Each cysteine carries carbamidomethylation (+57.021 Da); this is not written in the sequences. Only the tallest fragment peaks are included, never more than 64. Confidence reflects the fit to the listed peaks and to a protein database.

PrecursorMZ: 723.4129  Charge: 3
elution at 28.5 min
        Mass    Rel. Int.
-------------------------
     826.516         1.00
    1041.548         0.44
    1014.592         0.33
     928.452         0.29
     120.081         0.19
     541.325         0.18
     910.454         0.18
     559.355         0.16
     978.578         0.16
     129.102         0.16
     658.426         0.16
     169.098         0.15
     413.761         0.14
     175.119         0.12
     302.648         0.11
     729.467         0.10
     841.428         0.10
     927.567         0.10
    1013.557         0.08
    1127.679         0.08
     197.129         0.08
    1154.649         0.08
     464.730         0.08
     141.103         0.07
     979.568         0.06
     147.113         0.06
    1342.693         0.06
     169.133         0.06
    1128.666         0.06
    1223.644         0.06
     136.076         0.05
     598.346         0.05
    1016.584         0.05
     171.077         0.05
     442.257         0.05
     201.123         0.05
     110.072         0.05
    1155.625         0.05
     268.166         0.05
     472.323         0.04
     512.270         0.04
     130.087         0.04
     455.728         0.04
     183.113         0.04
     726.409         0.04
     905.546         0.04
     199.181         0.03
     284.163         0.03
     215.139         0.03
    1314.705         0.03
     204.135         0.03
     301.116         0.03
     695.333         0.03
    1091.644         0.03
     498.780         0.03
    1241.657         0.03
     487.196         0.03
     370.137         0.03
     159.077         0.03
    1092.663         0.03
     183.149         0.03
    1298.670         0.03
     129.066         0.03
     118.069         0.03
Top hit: RVWVGQDSLLSTPAVSAIIR 0.99
Mass error: +2.5 ppm
Explained intensity: 75%
Backbone bonds with an ion: 15 of 19
Protein match: phosphoglucomutase (alpha-D-glucose-1,6-bisphosphate-dependent) (LOC100841901, A0A0Q3JNU4)
Position in protein: 151-170
Organism: Brachypodium distachyon
Measured neutral mass: 2167.217 Da
Ions assigned:
120.081	b2-NH3++
141.103	PA-CO internal
159.077	SA internal
169.098	PA internal
175.119	y1
183.113	SL-H2O internal
201.123	SL internal
268.166	PAV internal
301.116	GQD internal
413.761	y8++
442.257	b3
455.728	b8-H2O++
464.730	b8++
472.323	y4
512.270	b9-H2O++
541.325	b4
559.355	y5
598.346	b5
658.426	y6
726.409	b6
729.467	y7
826.516	y8
841.428	b7
910.454	b8-H2O
927.567	y9
928.452	b8
1013.557	a9
1014.592	y10
1041.548	b9
1127.679	y11
1154.649	b10
1223.644	b11-H2O
1241.657	b11
1342.693	b12

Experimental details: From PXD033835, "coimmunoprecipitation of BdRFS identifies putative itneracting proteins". Species: Brachypodium distachyon. Conditions of this sample: material: leaf; health: healthy; extract: co-immunoprecipitation eluate, in-gel trypsin digest. enzyme=trypsin. Spectra were acquired by HCD fragmentation; the instrument was Q Exactive HF.